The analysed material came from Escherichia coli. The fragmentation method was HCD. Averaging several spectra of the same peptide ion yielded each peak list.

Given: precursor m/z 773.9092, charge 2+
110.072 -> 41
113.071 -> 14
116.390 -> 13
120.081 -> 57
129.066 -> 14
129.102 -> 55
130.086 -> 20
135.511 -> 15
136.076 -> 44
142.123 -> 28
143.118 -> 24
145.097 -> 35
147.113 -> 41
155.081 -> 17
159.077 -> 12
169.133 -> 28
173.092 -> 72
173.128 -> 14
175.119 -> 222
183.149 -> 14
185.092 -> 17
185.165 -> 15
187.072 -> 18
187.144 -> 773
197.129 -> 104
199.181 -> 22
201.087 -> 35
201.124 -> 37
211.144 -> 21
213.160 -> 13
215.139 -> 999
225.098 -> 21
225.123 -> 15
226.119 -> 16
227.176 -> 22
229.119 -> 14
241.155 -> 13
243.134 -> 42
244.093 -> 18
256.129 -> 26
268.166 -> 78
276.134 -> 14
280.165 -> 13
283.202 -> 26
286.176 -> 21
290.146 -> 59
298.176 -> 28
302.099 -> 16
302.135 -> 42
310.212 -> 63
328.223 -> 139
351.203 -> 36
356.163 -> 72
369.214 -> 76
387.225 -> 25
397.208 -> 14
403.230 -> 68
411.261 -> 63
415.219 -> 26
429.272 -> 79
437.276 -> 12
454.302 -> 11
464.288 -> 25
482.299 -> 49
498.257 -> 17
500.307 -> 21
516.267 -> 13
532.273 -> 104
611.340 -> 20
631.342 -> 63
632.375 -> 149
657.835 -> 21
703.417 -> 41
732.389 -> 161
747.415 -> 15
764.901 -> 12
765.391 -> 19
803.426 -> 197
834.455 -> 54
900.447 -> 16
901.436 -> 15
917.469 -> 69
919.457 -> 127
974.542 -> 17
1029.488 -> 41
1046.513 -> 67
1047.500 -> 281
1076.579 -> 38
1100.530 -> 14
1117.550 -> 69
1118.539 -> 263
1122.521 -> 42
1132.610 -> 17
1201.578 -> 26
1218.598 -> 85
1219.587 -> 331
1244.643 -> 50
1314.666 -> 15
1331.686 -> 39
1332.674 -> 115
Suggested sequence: TLAEAERQGRIM(+15.99)R
Confidence: 0.45
Lower-ranked matches: TLLGQQGYGTLAEVP - 0.10
Peak labels, taking the likeliest candidate: 175.119 = y1+; 1132.610 = y9+; 1332.674 = y11+; 215.139 = b2+; 286.176 = b3+; 415.219 = b4+; 1314.666 = y11-H2O+; 657.835 = y11-H2O++; 197.129 = b2-H2O+; 268.166 = b3-H2O+; 397.208 = b4-H2O+; 187.144 = a2+; 387.225 = a4+; 764.901 = precursor-H2O++; 765.391 = precursor-NH3++